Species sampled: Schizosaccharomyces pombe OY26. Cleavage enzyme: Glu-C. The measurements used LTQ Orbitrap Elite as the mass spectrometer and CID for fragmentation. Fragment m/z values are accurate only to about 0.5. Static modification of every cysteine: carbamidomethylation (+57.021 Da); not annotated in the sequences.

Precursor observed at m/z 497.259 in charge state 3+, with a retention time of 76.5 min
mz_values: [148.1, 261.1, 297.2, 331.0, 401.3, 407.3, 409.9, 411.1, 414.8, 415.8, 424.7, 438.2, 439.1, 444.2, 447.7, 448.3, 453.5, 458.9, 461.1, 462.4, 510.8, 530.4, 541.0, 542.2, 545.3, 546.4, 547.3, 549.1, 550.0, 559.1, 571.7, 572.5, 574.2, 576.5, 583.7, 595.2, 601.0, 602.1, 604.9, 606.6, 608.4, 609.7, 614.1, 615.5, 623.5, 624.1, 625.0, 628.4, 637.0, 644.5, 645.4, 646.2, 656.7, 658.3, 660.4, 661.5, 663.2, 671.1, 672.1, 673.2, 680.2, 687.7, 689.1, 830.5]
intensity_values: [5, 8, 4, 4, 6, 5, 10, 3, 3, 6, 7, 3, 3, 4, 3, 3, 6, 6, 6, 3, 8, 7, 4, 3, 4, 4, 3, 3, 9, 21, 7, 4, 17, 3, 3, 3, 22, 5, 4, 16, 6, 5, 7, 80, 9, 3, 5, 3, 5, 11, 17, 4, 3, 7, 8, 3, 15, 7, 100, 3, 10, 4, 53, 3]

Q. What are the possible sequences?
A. ISKDTDWNRILE
Certainty: 0.99

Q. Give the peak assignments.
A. {"148.1": "y1", "261.1": "y2", "530.4": "y4", "644.5": "y5", "830.5": "y6", "645.4": "y10^2", "689.1": "y11^2", "444.2": "b4", "545.3": "b5", "660.4": "b6", "559.1": "b9^2", "615.5": "b10^2", "672.1": "b11^2", "550.0": "b9-H2O^2", "606.6": "b10-H2O^2", "661.5": "b6 M+1"}

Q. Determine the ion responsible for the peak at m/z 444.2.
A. m/z 444.2 is labelled b4, which refers to the first 4 residues (ISKD), charge 1+.

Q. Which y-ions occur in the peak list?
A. y1, y2, y4, y5, y6, y10 and y11.

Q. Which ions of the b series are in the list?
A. b4, b5, b6, b9, b10 and b11.

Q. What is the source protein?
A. T-complex protein 1 subunit gamma (cct3, O74341), residues 256 to 267.